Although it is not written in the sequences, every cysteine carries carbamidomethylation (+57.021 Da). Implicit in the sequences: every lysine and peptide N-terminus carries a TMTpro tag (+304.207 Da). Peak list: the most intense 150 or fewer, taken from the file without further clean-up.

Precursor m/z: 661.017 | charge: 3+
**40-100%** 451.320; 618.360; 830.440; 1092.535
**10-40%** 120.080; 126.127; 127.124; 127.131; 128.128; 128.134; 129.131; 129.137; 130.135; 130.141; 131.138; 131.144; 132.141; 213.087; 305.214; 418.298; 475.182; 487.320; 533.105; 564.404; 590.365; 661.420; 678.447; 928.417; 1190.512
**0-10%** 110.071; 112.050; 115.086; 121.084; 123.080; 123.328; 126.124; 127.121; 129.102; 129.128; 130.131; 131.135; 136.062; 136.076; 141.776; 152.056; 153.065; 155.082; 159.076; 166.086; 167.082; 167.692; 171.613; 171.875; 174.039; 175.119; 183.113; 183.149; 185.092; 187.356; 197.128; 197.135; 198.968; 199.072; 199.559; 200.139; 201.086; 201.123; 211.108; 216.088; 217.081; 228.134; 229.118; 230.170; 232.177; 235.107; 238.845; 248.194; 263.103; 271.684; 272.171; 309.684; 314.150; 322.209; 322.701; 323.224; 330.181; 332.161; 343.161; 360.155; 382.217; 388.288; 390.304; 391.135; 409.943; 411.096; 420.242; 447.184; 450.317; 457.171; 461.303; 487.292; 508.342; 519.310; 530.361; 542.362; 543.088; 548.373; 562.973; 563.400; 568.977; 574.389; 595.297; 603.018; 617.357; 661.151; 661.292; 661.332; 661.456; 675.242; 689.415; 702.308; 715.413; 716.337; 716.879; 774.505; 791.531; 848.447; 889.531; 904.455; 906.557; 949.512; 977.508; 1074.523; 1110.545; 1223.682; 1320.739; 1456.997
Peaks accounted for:
  451.320 y1 +K
  564.404 y2 +L
  678.447 y3 +N
  791.531 y4 +L
  906.557 y5 +D
  418.298 b1 +I
  716.337 b3 +S[Phospho]M
  928.417 b5 +PD
  1190.512 b7 +FD
  774.505 y4-NH3
  889.531 y5-NH3
  487.320 b2-H3PO4
  618.360 b3-H3PO4
  715.413 b4-H3PO4
  830.440 b5-H3PO4
  977.508 b6-H3PO4
  1092.535 b7-H3PO4
  390.304 a1
  185.092 internal PD-CO
  200.139 internal LN-CO
  201.123 internal DL-CO
  213.087 internal PD
  228.134 internal LN
  229.118 internal DL
  235.107 internal DF-CO
  263.103 internal DF
  343.161 internal DLN
  360.155 internal PDF
  475.182 internal PDFD
  702.308 internal PDFDLN
  120.080 immonium F
  305.214 whole tag
  126.124 reporter
  126.127 reporter
  127.121 reporter
  127.124 reporter
  127.131 reporter
  128.128 reporter
  128.134 reporter
  129.128 reporter
  129.131 reporter
  129.137 reporter
  130.131 reporter
  130.135 reporter
  130.141 reporter
  131.135 reporter
  131.138 reporter
  131.144 reporter
  132.141 reporter
  121.084 immonium F iso1
Potential peptides: {"IS[Phospho]MPDFDLNLK": 0.99}
Mods: phosphorylation on S2
Elemental formula: C74[13C]14H144N15[15N]4O27PS
Calculated mass: 1980.0288 Da
Matched intensity: 76%
Species: Mus musculus
Neutral mass: 1980.029 Da
Order taken from the database: S2-M3, P4-D5

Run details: Organism of origin: Mus musculus. Recorded for this sample: material: chondrocytes; extract: phosphopeptide enriched (Fe-NTA); fraction: 06. Enzyme: trypsin. Recorded on Orbitrap Fusion Lumos.